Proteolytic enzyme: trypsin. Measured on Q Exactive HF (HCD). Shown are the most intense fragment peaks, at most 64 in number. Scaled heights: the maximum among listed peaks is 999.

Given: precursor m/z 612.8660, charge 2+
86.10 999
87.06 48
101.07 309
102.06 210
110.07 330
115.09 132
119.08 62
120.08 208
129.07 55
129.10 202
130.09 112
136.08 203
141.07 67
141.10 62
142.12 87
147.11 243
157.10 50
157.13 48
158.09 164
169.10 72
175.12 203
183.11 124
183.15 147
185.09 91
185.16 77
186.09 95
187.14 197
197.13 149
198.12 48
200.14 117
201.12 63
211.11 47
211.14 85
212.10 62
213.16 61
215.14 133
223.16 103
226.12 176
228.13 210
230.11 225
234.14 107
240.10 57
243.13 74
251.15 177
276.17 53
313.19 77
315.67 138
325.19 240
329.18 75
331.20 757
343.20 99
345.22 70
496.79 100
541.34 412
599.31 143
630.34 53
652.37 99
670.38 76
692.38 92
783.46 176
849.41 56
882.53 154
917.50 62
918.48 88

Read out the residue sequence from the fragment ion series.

The neutral mass is 1223.717 Da for the 2+ precursor at m/z 612.8660.

Stepping through the y ions from the C-terminus, beginning from water plus a proton (19.018):
y1 147.11: +128.09 = K
y2 234.14: +87.03 = S
y3 331.20: +97.06 = P
y5 541.34: +210.14 = a gap that fits L/I + P (order open)
y6 670.38: +129.04 = E
y7 783.46: +113.08 = L/I
y8 882.53: +99.07 = V
Gap between the last y ion and the whole peptide (MH+): 342.19 = a gap that fits R + W (order open)

Series: b; read from: N-terminus; start: a proton (1.007):
b2 215.14: +214.13 = a gap that fits L/I + T (order open)
b3 343.20: +128.06 = Q

That gives [214.13 Da]QVLE[210.14 Da]PSK; these steps do not settle the rest. Leu and Ile weigh the same, so both are written L.

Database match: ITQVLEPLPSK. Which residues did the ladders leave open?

IT accounts for the 214.13 gap (calc. 214.132).
PL accounts for the 210.14 gap (calc. 210.137).
The peptide's calculated mass is 1223.713 Da.

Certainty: confident
Interpreted peaks: 86.10 immonium L/I; 101.07 immonium Q; 102.06 immonium E; 129.10 y(1)-H2O; 130.09 y(1)-NH3; 147.11 y(1); 157.10 int PS-CO; 183.15 int PL-CO; 185.09 int PS; 185.16 int VL-CO; 187.14 a(2); 197.13 b(2)-H2O; 200.14 int QV-CO; 211.14 int PL; 212.10 int TQ-H2O; 213.16 int VL; 215.14 b(2); 228.13 int QV; 230.11 int TQ; 234.14 y(2); 243.13 int LE; 313.19 y(3)-H2O; 325.19 b(3)-H2O; 329.18 int TQV; 331.20 y(3); 343.20 b(3); 496.79 y(9)-H2O(2+); 541.34 y(5); 652.37 y(6)-H2O; 670.38 y(6); 783.46 y(7); 882.53 y(8)